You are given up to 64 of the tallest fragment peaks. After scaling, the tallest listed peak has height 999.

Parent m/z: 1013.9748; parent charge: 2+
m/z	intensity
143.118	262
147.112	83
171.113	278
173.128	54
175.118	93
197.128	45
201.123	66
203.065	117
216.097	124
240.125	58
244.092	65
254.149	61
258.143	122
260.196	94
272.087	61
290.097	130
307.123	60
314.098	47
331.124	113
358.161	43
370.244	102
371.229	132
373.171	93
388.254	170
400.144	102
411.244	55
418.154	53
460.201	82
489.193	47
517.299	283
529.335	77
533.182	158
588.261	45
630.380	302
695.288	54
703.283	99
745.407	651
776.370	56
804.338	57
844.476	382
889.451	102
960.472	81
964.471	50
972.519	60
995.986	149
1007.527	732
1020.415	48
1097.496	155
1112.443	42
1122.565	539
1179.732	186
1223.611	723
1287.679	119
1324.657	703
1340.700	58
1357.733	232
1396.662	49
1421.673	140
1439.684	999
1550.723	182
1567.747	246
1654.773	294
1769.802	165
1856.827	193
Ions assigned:
147.11: y1+
260.20: y2+
388.25: y3+
517.30: y4+
630.38: y5+
745.41: y6+
844.48: y7+
1122.57: y9+
1223.61: y10+
1324.66: y11+
1439.68: y12+
1567.75: y13+
1654.77: y14+
1769.80: y15+
1856.83: y16+
171.11: b2+
258.14: b3+
373.17: b4+
460.20: b5+
588.26: b6+
703.28: b7+
804.34: b8+
1020.42: b10+
370.24: y3-H2O+
371.23: y3-NH3+
1421.67: y12-H2O+
1550.72: y13-NH3+
143.12: a2+
203.07: int. SD
216.10: int. SQ
244.09: int. QD
272.09: int. SDS-H2O
290.10: int. SDS
331.12: int. DSQ
358.16: int. DLE
418.15: int. SDSQ
What it could be:
  AVSDSQDTTDYVDLEQLK: 0.99
Modified residues: none; Share of listed intensity explained: 73%; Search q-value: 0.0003; Observed mass: 2025.935 Da

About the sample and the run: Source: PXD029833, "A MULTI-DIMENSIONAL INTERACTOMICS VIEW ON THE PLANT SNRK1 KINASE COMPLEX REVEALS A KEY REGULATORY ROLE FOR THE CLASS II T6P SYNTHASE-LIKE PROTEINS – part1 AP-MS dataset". The analysed material came from Arabidopsis thaliana. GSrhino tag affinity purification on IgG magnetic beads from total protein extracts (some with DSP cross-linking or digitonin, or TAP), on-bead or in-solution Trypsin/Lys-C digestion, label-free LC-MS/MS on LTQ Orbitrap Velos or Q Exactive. Proteins were proteolysed with trypsin.